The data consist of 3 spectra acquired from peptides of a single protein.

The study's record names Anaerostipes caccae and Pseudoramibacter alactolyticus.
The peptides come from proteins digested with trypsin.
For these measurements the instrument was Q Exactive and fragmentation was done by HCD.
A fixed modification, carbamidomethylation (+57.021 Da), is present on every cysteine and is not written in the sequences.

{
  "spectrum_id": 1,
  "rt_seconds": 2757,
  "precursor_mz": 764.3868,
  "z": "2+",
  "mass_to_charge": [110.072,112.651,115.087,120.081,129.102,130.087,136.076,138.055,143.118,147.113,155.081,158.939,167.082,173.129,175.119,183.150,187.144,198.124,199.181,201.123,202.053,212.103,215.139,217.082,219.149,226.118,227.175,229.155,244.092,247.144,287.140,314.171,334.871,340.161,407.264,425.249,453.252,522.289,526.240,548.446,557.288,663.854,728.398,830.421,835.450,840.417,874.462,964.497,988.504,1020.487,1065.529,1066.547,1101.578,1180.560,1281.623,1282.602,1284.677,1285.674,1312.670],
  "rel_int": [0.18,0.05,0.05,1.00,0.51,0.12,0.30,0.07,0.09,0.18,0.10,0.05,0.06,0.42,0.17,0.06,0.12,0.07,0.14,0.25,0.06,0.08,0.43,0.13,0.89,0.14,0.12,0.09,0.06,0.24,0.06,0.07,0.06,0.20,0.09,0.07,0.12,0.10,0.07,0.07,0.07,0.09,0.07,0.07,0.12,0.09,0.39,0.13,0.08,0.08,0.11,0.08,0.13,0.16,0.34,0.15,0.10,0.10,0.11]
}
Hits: {"FVTDTEAELDFIK": "high, 99%"}
Ions assigned: 120.081 imm F | 219.149 a2 | 129.102 y1-H2O | 1281.623 y11 | 247.144 b2 | 147.113 y1 | 1180.560 y10 | 964.497 y8 | 835.450 y7 | 130.087 y1-NH3 | 1065.529 y9 | 522.289 y4 | 407.264 y3 | 314.171 internal AEL

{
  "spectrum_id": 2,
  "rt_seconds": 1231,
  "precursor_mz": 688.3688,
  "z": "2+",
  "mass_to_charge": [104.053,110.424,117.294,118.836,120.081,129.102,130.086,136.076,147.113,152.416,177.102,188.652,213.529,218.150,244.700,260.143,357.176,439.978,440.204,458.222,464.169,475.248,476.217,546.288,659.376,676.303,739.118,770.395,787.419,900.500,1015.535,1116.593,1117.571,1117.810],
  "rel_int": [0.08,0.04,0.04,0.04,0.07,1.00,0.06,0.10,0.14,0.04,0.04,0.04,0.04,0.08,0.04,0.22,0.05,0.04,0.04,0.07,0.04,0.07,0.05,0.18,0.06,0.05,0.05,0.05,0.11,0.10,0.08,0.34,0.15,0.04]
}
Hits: {"MKTDIQIAQEAK": "high, 99%"}
Ions assigned: 129.102 y1-H2O | 1116.593 y10 | 260.143 b2 | 546.288 y5 | 147.113 y1 | 787.419 y7 | 900.500 y8 | 1015.535 y9 | 218.150 y2 | 104.053 imm M | 475.248 y4 | 458.222 y4-NH3 | 130.086 y1-NH3 | 659.376 y6 | 770.395 y7-NH3 | 357.176 internal DIQ | 476.217 b4

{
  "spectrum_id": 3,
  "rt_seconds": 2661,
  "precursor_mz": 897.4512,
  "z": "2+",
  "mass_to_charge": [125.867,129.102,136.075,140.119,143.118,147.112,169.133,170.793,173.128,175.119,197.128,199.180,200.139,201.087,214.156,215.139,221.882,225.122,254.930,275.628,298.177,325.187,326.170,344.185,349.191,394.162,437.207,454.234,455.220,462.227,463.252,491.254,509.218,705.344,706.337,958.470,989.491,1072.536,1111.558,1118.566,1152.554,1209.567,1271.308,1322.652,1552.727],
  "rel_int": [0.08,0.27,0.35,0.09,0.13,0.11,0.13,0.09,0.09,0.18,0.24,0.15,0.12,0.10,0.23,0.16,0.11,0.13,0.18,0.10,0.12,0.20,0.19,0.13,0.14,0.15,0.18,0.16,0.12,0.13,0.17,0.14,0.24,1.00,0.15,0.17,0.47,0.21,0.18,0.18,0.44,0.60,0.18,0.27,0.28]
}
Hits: {"QLTELGYGNLPVCMAK": "high, 99%"}
Ions assigned: 705.344 y6 | 1209.567 y11 | 989.491 y9 | 1152.554 y10 | 136.075 imm Y | 1552.727 y14 | 1322.652 y12 | 129.102 y1-H2O | 197.128 internal PV | 509.218 y4 | 214.156 a2 | 1072.536 b10-NH3 | 325.187 b3-H2O | 326.170 b3-NH3 | 958.470 b9-H2O | 215.139 internal LT | 454.234 b4-H2O | 349.191 y3 | 225.122 b2-NH3 | 169.133 internal PV-CO | 455.220 b4-NH3 | 200.139 y2-H2O | 147.112 y1

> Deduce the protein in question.
Formate--tetrahydrofolate ligase (fhs, B0MJ48, Anaerostipes caccae).

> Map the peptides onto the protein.
MKTDIQIAQEAK (1-12), FVTDTEAELDFIK (381-393), QLTELGYGNLPVCMAK (474-489).

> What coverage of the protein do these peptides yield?
Covered: 41 of 557 residues = 7%.